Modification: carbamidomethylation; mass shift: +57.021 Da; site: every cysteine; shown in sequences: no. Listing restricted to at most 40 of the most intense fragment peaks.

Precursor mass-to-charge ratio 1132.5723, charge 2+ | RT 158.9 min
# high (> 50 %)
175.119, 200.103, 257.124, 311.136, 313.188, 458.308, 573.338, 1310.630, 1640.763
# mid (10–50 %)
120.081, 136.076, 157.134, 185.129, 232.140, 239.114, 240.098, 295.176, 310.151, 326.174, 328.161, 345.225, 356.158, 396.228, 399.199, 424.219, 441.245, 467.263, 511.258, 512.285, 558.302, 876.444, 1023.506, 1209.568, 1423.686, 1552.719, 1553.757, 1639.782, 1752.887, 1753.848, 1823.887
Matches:
1. LAQQALSEITGEFTSDDLLGR: very high, 99%
Modifications: none; Formula: C97H158N26O36; Precursor mass error: -1.4 ppm; Neutral mass: 2263.130 Da; Order not shown by the fragments: L1-A2, G11-E12, T14-D16
Fragment assignments: 175.12 = y1; 232.14 = y2; 345.23 = y3; 458.31 = y4; 573.34 = y5; 876.44 = y8; 1023.51 = y9; 1209.57 = y11; 1310.63 = y12; 1423.69 = y13; 1552.72 = y14; 1639.78 = y15; 1752.89 = y16; 1823.89 = y17; 185.13 = b2; 313.19 = b3; 441.25 = b4; 512.29 = b5; 295.18 = b3-H2O; 424.22 = b4-NH3; 157.13 = a2; 200.10 = int. AQ; 257.12 = int. QQ; 328.16 = int. AQQ; 399.20 = int. AQQA; 120.08 = imm. F

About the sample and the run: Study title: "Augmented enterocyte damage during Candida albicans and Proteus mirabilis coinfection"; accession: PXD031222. Organisms in this study: Candida albicans and Proteus mirabilis HI4320. Sample conditions: strain: HI4320; medium: KBM cell culture medium; treatment: none (unconditioned medium); time: 5 h. The proteins underwent trypsin digestion. Measurements were performed with Q Exactive HF as the instrument.